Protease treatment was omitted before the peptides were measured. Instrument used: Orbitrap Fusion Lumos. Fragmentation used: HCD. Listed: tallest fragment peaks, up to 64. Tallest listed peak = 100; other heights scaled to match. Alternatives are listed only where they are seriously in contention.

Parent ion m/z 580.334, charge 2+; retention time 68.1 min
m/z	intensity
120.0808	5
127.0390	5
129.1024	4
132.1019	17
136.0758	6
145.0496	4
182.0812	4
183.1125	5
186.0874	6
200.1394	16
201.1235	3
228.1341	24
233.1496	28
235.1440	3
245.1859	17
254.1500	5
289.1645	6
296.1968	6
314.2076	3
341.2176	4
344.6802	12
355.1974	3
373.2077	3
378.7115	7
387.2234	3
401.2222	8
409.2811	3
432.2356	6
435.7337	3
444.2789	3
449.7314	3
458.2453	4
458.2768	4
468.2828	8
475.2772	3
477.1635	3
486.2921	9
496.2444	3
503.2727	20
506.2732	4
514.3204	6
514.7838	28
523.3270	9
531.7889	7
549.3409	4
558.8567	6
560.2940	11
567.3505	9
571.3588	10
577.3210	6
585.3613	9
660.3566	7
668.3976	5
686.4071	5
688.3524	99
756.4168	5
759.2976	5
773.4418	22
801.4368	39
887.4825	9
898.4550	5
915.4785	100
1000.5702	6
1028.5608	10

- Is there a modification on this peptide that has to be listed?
  The answer is no.

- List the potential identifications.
  #1 RQFAGQINLL (very high)

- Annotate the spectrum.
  [(120.0808, "immonium F"), (132.1019, "y1"), (186.0874, "internal GQ"), (200.1394, "internal IN-28"), (228.1341, "internal IN"), (245.1859, "y2"), (341.2176, "y3-18"), (344.6802, "b6(2+)"), (401.2222, "b7(2+)"), (432.2356, "b3"), (449.7314, "b8-17(2+)"), (458.2453, "b8(2+)"), (475.2772, "a4"), (503.2727, "b4"), (506.2732, "b9-17(2+)"), (514.7838, "b9(2+)"), (560.2940, "b5"), (660.3566, "a6"), (688.3524, "b6"), (773.4418, "a7"), (801.4368, "b7"), (887.4825, "a8"), (898.4550, "b8-17"), (915.4785, "b8"), (1000.5702, "a9"), (1028.5608, "b9")]

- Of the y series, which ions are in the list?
  y1 and y2.

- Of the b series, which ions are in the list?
  b3, b4, b5, b6, b7, b8 and b9.